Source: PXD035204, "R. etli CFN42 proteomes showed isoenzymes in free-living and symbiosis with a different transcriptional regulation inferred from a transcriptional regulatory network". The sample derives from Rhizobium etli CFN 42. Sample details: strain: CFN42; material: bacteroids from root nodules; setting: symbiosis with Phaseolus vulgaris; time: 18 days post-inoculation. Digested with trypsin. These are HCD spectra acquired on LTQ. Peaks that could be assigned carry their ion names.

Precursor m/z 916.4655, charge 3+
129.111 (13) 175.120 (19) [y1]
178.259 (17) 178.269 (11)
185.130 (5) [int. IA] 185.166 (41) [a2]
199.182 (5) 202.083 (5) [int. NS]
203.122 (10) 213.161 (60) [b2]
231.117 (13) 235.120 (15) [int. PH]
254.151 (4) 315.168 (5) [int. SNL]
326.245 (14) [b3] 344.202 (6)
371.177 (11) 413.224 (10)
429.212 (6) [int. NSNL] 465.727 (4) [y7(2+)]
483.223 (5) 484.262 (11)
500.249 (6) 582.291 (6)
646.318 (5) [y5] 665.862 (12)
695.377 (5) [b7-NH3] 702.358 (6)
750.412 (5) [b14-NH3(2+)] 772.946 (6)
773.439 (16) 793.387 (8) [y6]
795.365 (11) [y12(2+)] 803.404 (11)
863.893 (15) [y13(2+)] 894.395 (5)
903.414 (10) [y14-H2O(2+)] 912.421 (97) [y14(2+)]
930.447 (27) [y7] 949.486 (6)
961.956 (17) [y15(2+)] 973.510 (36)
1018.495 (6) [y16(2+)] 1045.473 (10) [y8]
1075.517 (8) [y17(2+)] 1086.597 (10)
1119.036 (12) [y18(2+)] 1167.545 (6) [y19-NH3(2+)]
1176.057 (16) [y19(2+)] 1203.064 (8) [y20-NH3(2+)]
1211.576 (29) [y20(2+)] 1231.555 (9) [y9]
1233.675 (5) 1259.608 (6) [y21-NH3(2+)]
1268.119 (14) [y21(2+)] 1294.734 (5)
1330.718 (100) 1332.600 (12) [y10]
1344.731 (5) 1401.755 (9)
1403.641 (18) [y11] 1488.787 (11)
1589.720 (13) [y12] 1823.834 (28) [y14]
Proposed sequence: VLIANSNLVPHWATWDHFNELDR
How sure: 99%
Close rivals: none in contention
Mods: none
Chemical formula: C126H183N35O35
Monoisotopic mass: 2746.3616 Da
Precursor error: +4.8 ppm
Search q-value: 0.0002
Organism: Rhizobium etli
Residues the ladder does not order: V1-L2, N19-D22
Further peaks fit a co-eluting peptide: MVLSAPFIGLTGQSASPR (2+, m/z 916.49): b2 231.117, b3 344.202, y7 702.358, y8 803.404, y10 973.510, y11 1086.597, y13 1330.718, y14 1401.755, y15 1488.787